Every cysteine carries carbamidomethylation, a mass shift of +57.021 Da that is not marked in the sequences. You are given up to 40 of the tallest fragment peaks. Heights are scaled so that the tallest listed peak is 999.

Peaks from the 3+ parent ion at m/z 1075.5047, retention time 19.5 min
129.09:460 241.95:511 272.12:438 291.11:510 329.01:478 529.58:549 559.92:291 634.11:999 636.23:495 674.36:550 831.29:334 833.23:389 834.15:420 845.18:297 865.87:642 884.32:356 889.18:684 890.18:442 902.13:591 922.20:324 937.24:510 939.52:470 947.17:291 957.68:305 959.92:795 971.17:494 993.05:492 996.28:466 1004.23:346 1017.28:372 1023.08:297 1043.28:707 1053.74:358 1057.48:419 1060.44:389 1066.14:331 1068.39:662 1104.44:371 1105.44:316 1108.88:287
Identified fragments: y19++ (939.52), y20++ +I (996.28), y21++ +Q (1060.44), b6 (833.23), b10++ (674.36), b25+++ (937.24)
Proposed sequence: MQYLHCCLQIAPNQEGMVQAGGQGHGLAR (confidence 60%)
Measured neutral mass: 3223.492 Da

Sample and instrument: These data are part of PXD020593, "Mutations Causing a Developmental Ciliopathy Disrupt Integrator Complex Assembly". The study covers Drosophila melanogaster and Homo sapiens. The enzyme used for digestion was trypsin. What were the spectra measured on? Orbitrap Fusion. Expect fragment mass errors of up to 0.5 m/z.